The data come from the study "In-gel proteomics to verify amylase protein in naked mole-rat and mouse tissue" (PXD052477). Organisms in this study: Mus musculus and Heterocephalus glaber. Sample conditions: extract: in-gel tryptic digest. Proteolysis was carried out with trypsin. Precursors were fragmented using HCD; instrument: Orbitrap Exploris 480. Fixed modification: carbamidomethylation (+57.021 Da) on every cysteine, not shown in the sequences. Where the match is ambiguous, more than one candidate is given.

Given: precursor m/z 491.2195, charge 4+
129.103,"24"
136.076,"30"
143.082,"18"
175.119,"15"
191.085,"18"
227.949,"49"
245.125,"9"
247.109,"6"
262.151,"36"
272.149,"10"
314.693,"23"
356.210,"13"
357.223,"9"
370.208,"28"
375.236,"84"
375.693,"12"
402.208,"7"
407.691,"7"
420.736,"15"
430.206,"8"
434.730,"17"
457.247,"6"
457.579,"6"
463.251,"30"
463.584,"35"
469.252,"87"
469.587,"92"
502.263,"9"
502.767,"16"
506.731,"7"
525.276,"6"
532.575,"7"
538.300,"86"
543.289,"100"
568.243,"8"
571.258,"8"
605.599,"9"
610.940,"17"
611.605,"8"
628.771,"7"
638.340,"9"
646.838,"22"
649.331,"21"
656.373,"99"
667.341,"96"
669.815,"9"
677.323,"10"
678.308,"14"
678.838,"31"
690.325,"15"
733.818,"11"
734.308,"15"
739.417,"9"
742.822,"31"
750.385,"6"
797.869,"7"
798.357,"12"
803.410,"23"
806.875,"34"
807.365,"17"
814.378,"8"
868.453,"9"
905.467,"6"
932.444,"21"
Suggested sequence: MSMKEVDEQMLNVQNK plus a potassium ion in place of a proton (+37.956 Da), site not determined - 0.40; else other - 0.60
Fragment annotation: y9^2+ 571.258 | y10^2+ 628.771 | y11^2+ 678.308 | y12^2+ 742.822 | y13^2+ 806.875 | y15^3+ 610.940 | y1-H2O 129.103 | y12-H2O^2+ 733.818 | y12-NH3^2+ 734.308 | y13-H2O^2+ 797.869 | y13-NH3^2+ 798.357 | a2 191.085